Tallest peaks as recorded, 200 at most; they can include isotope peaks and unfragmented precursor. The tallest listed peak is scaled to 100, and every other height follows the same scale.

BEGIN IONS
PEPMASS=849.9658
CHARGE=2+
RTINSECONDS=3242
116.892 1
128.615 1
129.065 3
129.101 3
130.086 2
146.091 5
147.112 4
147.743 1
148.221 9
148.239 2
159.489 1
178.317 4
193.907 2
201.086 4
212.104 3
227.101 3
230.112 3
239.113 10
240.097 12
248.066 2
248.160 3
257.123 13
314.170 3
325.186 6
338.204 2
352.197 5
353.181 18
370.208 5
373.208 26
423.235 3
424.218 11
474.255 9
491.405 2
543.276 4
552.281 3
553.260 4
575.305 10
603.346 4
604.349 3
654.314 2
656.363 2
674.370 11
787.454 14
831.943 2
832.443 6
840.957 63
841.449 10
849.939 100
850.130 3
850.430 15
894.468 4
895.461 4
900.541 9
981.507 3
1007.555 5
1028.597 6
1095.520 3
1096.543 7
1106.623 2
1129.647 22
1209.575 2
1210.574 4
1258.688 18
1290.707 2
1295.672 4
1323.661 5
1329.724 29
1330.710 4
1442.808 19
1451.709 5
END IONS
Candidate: QQIAETQIIVTTPEK
How sure: more likely than not
Not ruled out: QQIAETQLLVTTPEK [less likely]
Peak identities (first sequence):
| m/z | ion |
|---|---|
| 840.957 | precursor-H2O++ |
| 1329.724 | y12 |
| 373.208 | y3 |
| 1129.647 | y10 |
| 1442.808 | y13 |
| 353.181 | b3-NH3 |
| 1258.688 | y11 |
| 787.454 | y7 |
| 257.123 | b2 |
| 240.097 | b2-NH3 |
| 674.370 | y6 |
| 424.218 | b4-NH3 |
| 239.113 | b2-H2O |
| 575.305 | y5 |
| 474.255 | y4 |
| 900.541 | y8 |
| 1028.597 | y9 |
| 370.208 | b3 |
| 352.197 | b3-H2O |
| 1007.555 | b9-H2O |
| 553.260 | b5-NH3 |
| 894.468 | b8-H2O |
| 201.086 | internal-AE |
| 147.112 | y1 |
| 552.281 | b5-H2O |
| 230.112 | internal-TQ |
| 129.101 | y1-H2O |
| 423.235 | b4-H2O |
| 227.101 | internal-PE |
| 314.170 | internal-IAE |
| 212.104 | internal-TQ-H2O |
| 656.363 | y6-H2O |
| 654.314 | b6-NH3 |
| 130.086 | y1-NH3 |
| 1106.623 | b10-H2O |

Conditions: Species listed for the study: Yarrowia lipolytica and Rhodotorula toruloides. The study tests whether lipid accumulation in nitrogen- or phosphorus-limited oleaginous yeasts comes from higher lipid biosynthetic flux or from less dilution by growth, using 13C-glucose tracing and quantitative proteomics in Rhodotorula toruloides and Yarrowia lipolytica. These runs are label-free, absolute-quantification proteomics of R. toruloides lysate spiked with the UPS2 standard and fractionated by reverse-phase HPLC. The sample: strain: IFO0880; material: cells; method: label-free data-dependent acquisition, Orbitrap Fusion Lumos. Proteolysis: trypsin. Precursor fragmentation: HCD.